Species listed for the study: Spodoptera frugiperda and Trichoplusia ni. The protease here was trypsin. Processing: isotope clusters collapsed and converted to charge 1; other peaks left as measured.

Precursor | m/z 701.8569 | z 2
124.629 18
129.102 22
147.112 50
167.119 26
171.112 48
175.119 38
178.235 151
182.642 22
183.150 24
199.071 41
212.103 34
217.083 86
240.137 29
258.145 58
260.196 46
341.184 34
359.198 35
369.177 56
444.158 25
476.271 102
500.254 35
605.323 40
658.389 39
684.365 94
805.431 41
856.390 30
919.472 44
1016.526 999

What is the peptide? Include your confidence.
LGSEPNSIESEIK (high, 99%)

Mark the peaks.
129.102 y1-H2O, 147.112 y1, 171.112 b2, 199.071 int. SE-H2O, 212.103 int. PN, 217.083 int. SE, 240.137 b3-H2O, 258.145 b3, 260.196 y2, 369.177 b4-H2O, 476.271 y4, 500.254 y9-NH3(2+), 805.431 y7, 919.472 y8, 1016.526 y9

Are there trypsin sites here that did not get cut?
Missed cleavages: none.

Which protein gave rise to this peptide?
Nuclear autoantigenic sperm protein (LOC113494711, A0A7E5VL75, Trichoplusia ni), residues 295 to 307.